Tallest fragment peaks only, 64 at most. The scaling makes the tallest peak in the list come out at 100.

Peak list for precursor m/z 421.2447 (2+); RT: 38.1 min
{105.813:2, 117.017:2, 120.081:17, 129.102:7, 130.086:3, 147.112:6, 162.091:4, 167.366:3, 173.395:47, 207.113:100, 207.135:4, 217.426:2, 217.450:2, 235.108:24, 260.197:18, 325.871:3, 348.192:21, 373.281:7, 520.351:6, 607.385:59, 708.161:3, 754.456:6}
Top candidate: SFSFILK - very high
Elemental formula: C42H64N8O10
Theoretical neutral mass: 840.4745 Da
Share of listed intensity explained: 79%
From protein: Large ribosomal subunit protein uL11 (rplK, A0A0D8FX04)
Neutral mass: 840.475 Da
Order not shown by the fragments: none
What each peak is:
120.08 → imm F
129.10 → y1-H2O
130.09 → y1-NH3
147.11 → y1
207.11 → a2
235.11 → b2
260.20 → y2
348.19 → internal SFI
373.28 → y3
520.35 → y4
607.39 → y5
754.46 → y6

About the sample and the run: Source organism: Ferrimicrobium acidiphilum DSM 19497. Recorded for this sample: run type: fraction series; strain: DSM 19497; material: cells; fraction: basic reverse phase fraction 03. The protease used was trypsin. MS2 spectra: HCD, acquired on Orbitrap Fusion.